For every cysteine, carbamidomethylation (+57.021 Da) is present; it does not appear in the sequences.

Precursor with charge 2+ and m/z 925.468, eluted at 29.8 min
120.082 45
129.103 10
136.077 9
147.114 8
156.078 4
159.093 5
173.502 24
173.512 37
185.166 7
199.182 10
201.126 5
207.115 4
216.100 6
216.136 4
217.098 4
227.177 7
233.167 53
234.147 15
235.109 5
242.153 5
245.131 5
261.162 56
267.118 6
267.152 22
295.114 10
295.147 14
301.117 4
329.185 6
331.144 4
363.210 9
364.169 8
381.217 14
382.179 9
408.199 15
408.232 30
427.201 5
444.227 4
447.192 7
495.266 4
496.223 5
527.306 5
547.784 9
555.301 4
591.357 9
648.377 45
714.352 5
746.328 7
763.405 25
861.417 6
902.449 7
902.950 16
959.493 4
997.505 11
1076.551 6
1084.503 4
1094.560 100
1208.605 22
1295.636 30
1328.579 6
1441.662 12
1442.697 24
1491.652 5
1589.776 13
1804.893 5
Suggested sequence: FIFFSNPAYDGPLFSK, firm
PTMs: none | Molecular formula: C92H124N18O23 | Theoretical neutral mass: 1848.9087 Da | Share of listed intensity explained: 72% | Bonds covered: 12 of 15 | Residues whose order the peaks leave open: F1-I2, A8-Y9, P12-L13
Fragment assignments: 120.082 immonium F, 129.103 y(1)-H2O, 136.077 immonium Y, 147.114 y(1), 207.115 internal-FS-CO, 216.136 y(2)-H2O, 217.098 internal-FS-H2O, 233.167 a(2), 234.147 y(2), 235.109 internal-FS, 261.162 b(2), 267.152 internal-FF-CO, 295.147 internal-FF, 363.210 y(3)-H2O, 364.169 internal-FFS-H2O, 381.217 y(3), 382.179 internal-FFS, 408.232 b(3), 447.192 internal-PAYD, 495.266 internal-IFFS, 496.223 internal-FFSN, 527.306 a(4), 547.784 y(10)^2+, 555.301 b(4), 591.357 y(5), 648.377 y(6), 763.405 y(7), 997.505 y(9), 1076.551 y(10)-H2O, 1094.560 y(10), 1208.605 y(11), 1295.636 y(12), 1442.697 y(13), 1589.776 y(14)

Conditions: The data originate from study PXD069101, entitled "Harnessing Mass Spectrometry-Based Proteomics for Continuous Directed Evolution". Derived from Saccharomyces cerevisiae. Yeast OrthoRep populations carrying the Arabidopsis methionine synthases AtMS1 or AtMS2 were continuously evolved under rising selenomethionine in methionine-free medium. Label-free untargeted proteomics compared evolved with unevolved (starter) populations of each enzyme to assess target enzyme abundance and host methionine metabolic adaptation. Proteins were proteolysed with trypsin. Peptides were fragmented with HCD.